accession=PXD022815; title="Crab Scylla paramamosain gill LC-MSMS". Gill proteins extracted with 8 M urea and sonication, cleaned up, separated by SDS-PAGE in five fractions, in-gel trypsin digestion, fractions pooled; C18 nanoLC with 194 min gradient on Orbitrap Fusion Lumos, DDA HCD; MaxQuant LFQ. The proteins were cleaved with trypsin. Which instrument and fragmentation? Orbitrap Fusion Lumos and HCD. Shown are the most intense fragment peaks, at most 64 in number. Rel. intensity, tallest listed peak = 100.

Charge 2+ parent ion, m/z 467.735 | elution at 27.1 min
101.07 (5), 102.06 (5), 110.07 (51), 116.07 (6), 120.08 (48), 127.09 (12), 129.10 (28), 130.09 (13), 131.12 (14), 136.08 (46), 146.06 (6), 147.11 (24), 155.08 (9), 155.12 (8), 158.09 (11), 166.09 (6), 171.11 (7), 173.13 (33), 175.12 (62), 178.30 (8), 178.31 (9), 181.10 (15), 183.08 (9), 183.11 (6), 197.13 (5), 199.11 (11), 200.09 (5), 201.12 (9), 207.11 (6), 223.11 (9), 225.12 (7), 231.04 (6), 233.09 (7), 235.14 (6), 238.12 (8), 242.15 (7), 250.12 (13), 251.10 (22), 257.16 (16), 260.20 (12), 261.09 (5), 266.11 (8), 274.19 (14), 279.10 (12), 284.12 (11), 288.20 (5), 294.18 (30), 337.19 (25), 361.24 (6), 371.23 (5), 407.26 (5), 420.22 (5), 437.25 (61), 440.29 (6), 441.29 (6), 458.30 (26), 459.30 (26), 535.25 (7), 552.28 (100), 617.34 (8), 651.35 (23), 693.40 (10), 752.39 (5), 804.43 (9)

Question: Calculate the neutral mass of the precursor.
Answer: The neutral mass is 933.455 Da, from (m/z − 1.00728) × 2.

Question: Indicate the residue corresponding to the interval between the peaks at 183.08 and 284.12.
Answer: Observed 101.04, residue mass 101.05, matched to threonine (T).

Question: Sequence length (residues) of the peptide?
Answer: The peptide has 8 residues.

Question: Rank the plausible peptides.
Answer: [-17.0265]-QATVDYVR
Estimated probability: 0.99
Runners-up: none

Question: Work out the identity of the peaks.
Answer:
101.07 imm Q
136.08 imm Y
155.08 a2
158.09 y1-NH3
175.12 y1
183.08 b2
257.16 y2-NH3
266.11 b3-H2O
274.19 y2
284.12 b3
420.22 y3-NH3
437.25 y3
535.25 y4-NH3
552.28 y4
651.35 y5
752.39 y6

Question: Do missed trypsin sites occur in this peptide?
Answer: There are none.

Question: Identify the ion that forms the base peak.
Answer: It is y4 at m/z 552.28: the last 4 residues (DYVR), charge 1+.

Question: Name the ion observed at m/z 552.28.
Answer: m/z 552.28 is y4: the last 4 residues (DYVR), charge 1+.